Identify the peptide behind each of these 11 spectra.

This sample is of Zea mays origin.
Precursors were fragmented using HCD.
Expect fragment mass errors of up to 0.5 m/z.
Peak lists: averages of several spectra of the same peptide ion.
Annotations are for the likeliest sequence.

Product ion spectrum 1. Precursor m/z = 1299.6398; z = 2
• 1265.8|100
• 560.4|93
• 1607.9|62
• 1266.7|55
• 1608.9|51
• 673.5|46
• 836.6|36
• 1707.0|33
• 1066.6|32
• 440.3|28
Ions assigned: 560.4 y6 | 673.5 y7 | 836.6 y8 | 1265.8 y12 | 1607.9 y15 | 1707.0 y16 | 1266.7 y12 iso1 | 1608.9 y15 iso1
Candidate peptides:
* WTFDDVQVNDISLNDYLAVTAAK (90%)
Modifications: none
Intensity explained: 89%
Bonds covered: 6 of 22

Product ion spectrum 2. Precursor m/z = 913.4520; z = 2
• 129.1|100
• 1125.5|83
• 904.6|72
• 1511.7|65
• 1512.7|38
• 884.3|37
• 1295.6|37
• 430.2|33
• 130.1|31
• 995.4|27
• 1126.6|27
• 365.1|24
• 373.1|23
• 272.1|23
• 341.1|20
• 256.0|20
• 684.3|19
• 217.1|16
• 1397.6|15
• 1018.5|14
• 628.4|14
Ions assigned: 365.1 y3 | 884.3 y8 | 1125.5 y10 | 1295.6 y12 | 1511.7 y14 | 430.2 b3 | 129.1 y1-H2O | 995.4 y9-NH3 | 684.3 b6-NH3 | 904.6 parent-H2O++ | 1126.6 y10 iso1 | 1512.7 y14 iso1
Candidate peptides:
* WKDTGILQESESSFAK (90%)
Modifications: none
Intensity explained: 76%
Bonds covered: 6 of 15

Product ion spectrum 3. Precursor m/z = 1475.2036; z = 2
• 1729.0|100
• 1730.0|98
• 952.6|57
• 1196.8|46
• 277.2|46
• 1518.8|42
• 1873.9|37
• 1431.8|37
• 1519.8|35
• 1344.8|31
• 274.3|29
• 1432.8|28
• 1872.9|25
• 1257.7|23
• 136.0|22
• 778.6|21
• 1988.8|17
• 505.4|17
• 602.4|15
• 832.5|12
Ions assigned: 274.3 y2 | 778.6 y6 | 952.6 y8 | 1257.7 y11 | 1344.8 y12 | 1431.8 y13 | 1518.8 y14 | 1729.0 y16 | 1872.9 y18 | 277.2 b2 | 505.4 b4 | 602.4 b5-H2O | 832.5 b7-NH3 | 1432.8 y13 iso1 | 1519.8 y14 iso1 | 1730.0 y16 iso1
Candidate peptides:
* YLVEDQTLDGSPLSSSTGFSSFLDEVR (90%)
Modifications: none
Intensity explained: 83%
Bonds covered: 11 of 26

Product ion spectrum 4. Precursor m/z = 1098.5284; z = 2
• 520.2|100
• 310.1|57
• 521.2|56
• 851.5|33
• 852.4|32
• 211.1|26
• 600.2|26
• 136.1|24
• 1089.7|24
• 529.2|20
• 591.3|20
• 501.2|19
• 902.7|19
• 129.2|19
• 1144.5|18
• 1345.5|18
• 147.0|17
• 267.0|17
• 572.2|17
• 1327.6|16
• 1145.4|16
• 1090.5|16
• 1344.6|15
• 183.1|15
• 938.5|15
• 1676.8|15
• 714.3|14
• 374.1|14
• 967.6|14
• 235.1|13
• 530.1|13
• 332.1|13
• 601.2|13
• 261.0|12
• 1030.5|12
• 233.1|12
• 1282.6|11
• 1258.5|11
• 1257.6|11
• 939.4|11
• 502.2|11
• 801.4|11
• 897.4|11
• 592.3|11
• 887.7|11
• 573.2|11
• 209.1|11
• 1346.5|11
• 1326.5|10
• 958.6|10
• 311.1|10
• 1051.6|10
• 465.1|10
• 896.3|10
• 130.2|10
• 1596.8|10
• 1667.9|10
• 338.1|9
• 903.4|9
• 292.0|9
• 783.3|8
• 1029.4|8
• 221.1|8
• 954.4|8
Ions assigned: 147.0 y1 | 310.1 y2 | 520.2 y4 | 591.3 y5 | 851.5 y7 | 938.5 y8 | 1051.6 y9 | 1596.8 y14 | 1667.9 y15 | 967.6 y17++ | 529.2 b4 | 600.2 b5 | 1030.5 b9 | 1258.5 b11 | 1345.5 b12 | 1676.8 b15 | 292.0 y2-H2O | 958.6 y17-H2O++ | 374.1 b3-H2O | 897.4 b8-H2O | 1327.6 b12-H2O | 235.1 a2 | 501.2 a4 | 572.2 a5 | 1089.7 parent-H2O++ | 601.2 b5 iso1 | 939.4 y8 iso1 | 1346.5 b12 iso1
Candidate peptides:
* YVEHAN[Deamidated]SIDDLSPYAPLYK (99%)
Modifications: deamidation on N6
Intensity explained: 51%
Bonds covered: 11 of 18

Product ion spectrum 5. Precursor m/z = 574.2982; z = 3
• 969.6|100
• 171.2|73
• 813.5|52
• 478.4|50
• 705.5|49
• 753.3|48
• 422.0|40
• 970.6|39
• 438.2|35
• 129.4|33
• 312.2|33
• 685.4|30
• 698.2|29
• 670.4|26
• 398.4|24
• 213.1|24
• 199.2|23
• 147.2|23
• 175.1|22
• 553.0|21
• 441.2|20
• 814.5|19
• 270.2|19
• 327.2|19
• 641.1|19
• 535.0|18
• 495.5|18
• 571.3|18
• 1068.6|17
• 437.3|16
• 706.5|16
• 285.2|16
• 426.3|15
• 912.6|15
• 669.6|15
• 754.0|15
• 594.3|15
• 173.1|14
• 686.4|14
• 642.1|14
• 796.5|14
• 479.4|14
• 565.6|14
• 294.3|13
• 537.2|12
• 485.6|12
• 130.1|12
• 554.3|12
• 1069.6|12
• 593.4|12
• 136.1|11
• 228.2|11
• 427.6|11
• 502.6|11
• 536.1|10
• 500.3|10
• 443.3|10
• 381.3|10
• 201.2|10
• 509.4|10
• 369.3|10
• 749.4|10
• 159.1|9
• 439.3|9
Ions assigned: 175.1 y1 | 312.2 y2 | 685.4 y5 | 813.5 y6 | 912.6 y7 | 969.6 y8 | 485.6 y8++ | 1068.6 y9 | 535.0 y9++ | 669.6 y12++ | 698.2 y13++ | 199.2 b2 | 327.2 b3 | 705.5 b14++ | 554.3 y4-H2O | 171.2 a2 | 441.2 y3 or b5 | 641.1 y11++ or b13++ | 686.4 y5 iso1 | 814.5 y6 iso1 | 970.6 y8 iso1 | 1069.6 y9 iso1
Candidate peptides:
* VVQGGPDVGVQLMEHR (98%)
Modifications: none
Intensity explained: 47%
Bonds covered: 10 of 15

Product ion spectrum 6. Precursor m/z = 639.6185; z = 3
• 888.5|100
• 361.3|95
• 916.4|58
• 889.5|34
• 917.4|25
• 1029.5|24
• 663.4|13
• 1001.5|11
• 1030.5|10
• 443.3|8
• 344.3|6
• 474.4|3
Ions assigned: 361.3 y2 | 888.5 y7 | 1001.5 y8 | 443.3 b4 | 916.4 b8 | 1029.5 b9 | 889.5 y7 iso1 | 917.4 b8 iso1 | 1030.5 b9 iso1
Candidate peptides:
* YHAADNEDLPESVDWR (90%)
Modifications: none
Intensity explained: 94%
Bonds covered: 4 of 15

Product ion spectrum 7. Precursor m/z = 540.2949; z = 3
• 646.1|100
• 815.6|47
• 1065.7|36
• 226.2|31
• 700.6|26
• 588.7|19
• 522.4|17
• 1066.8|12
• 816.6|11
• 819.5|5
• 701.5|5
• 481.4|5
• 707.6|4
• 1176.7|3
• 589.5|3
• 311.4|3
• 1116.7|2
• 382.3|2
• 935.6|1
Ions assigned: 700.6 y6 | 815.6 y7 | 1065.7 y9 | 646.1 y11++ | 935.6 y8-NH3 | 1176.7 y10-NH3 | 311.4 b3-H2O | 588.7 y10-H2O++ or y10-NH3++ | 701.5 y6 iso1 | 816.6 y7 iso1 | 1066.8 y9 iso1
Candidate peptides:
* WAAPQLHDIDLLAR (90%)
Modifications: none
Intensity explained: 79%
Bonds covered: 4 of 13

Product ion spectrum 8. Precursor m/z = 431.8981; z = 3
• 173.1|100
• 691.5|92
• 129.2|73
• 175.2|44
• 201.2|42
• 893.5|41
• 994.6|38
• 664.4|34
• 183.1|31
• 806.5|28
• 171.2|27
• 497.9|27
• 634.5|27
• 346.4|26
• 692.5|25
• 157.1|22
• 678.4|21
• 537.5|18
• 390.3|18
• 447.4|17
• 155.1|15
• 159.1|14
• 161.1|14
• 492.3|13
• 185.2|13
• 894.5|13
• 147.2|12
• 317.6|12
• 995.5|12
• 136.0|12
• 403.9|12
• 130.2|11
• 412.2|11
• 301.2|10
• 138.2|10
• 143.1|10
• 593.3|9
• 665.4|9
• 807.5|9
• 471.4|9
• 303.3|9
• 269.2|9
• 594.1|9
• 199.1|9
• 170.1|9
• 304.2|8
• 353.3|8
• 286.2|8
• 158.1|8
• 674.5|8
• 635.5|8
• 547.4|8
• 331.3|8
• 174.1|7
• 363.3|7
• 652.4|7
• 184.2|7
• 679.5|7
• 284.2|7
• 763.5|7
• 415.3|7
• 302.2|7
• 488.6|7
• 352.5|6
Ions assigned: 175.2 y1 | 303.3 y2 | 390.3 y3 | 537.5 y4 | 269.2 y4++ | 634.5 y5 | 691.5 y6 | 346.4 y6++ | 806.5 y7 | 403.9 y7++ | 893.5 y8 | 447.4 y8++ | 994.6 y9 | 497.9 y9++ | 547.4 y10++ | 201.2 b2 | 183.1 b2-H2O | 173.1 a2 | 635.5 y5 iso1 | 692.5 y6 iso1 | 807.5 y7 iso1 | 894.5 y8 iso1 | 995.5 y9 iso1
Candidate peptides:
* VTVTSDGPFSKR (99%)
Modifications: none
Intensity explained: 56%
Bonds covered: 10 of 11

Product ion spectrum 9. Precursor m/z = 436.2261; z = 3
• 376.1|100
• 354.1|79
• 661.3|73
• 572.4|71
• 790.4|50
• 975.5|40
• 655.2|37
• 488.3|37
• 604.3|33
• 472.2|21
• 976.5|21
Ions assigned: 376.1 y3 | 604.3 y5 | 661.3 y6 | 790.4 y7 | 975.5 y9 | 488.3 y9++ | 572.4 y11++ | 472.2 y4-NH3 | 976.5 y9 iso1
Candidate peptides:
* YPAGQEGDLTKK (99%)
Modifications: none
Intensity explained: 79%
Bonds covered: 6 of 11

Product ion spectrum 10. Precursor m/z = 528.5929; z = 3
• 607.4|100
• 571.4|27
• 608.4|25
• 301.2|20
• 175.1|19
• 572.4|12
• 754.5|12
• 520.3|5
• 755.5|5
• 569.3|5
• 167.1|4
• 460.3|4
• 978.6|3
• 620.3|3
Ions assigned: 175.1 y1 | 607.4 y5 | 754.5 y6 | 301.2 b2 | 608.4 y5 iso1 | 755.5 y6 iso1
Candidate peptides:
* YHGPLFDFPSFTR (90%)
Modifications: none
Intensity explained: 74%
Bonds covered: 4 of 12

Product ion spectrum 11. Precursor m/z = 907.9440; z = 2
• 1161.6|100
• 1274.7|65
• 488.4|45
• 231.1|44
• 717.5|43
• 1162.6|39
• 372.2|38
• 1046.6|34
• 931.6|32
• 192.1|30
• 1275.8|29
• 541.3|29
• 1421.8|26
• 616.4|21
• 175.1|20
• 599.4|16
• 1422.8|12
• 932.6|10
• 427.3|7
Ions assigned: 488.4 y4 | 616.4 y5 | 717.5 y6 | 931.6 y8 | 1046.6 y9 | 1161.6 y10 | 1274.7 y11 | 1421.8 y12 | 541.3 b4 | 372.2 y3-NH3 | 599.4 y5-NH3 | 932.6 y8 iso1 | 1162.6 y10 iso1 | 1275.8 y11 iso1 | 1422.8 y12 iso1
Candidate peptides:
* YTEFIDDLTTQVQNK (99%)
Modifications: none
Intensity explained: 84%
Bonds covered: 8 of 14